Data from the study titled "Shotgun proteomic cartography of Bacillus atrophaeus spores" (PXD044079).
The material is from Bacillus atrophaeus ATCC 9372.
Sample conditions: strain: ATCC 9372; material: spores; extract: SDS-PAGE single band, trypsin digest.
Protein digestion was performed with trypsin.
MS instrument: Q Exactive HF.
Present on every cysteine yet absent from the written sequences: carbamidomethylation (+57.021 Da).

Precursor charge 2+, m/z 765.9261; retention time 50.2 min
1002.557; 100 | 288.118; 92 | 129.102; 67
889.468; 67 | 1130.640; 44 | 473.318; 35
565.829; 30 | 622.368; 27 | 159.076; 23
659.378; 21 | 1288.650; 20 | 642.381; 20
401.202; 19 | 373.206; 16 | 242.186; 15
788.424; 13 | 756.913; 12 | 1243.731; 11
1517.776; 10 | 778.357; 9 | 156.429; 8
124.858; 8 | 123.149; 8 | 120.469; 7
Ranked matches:
1. SAEIKLTEADKLGR (99%)
PTMs: none; Calculated mass: 1529.8413 Da; Precursor mass error: -2.4 ppm; Share of listed intensity explained: 80%; Bonds covered: 8 of 13; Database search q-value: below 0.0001; Organism: Bacillus atrophaeus
Identified fragments: y4 473.32; y6 659.38; y7 788.42; y8 889.47; y9 1002.56; y10 1130.64; y10^2 565.83; y11 1243.73; y11^2 622.37; b2 159.08; b3 288.12; b4 401.20; b6 642.38; a4 373.21; prec-H2O^2 756.91; internal-IK 242.19